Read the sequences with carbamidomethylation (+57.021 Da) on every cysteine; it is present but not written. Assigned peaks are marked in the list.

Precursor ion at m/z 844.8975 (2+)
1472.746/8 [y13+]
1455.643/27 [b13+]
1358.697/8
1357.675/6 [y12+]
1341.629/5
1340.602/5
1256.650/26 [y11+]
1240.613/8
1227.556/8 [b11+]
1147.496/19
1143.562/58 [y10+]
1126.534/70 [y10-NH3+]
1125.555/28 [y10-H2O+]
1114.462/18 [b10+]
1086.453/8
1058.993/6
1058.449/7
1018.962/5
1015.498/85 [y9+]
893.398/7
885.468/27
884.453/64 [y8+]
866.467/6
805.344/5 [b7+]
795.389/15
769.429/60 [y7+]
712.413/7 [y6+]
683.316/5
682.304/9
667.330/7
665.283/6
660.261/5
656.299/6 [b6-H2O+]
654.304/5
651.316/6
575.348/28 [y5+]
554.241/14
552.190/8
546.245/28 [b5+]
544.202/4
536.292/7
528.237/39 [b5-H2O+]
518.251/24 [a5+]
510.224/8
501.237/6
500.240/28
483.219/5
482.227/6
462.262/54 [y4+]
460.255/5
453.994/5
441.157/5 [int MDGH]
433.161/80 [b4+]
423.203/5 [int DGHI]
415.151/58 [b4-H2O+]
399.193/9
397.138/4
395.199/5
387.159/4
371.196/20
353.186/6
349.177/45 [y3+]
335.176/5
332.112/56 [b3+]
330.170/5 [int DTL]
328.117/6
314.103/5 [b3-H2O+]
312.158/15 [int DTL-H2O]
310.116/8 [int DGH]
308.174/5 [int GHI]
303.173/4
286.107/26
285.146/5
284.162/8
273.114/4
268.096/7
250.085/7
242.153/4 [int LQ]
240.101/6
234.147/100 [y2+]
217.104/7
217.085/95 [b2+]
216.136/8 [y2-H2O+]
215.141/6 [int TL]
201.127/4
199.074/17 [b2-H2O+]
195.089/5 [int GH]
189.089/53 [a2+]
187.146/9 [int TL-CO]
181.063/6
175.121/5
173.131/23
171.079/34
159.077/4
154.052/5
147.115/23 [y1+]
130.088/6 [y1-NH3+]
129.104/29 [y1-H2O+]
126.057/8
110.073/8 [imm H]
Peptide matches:
1. SEDTLQMDGHILDSK	0.99
Modified residues: none; Precursor mass error: +4.8 ppm; Intensity explained: 73%; Bonds covered: 13 of 14; Source protein: Leucine carboxyl methyltransferase 1 (LCMT1, Q9UIC8); Residues: 149-163; Protein's organism: Homo sapiens; Precursor neutral mass: 1687.780 Da; Stretches of unproven order: S1-E2

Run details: Sample source (organism): Homo sapiens. Method used for fragmentation: HCD.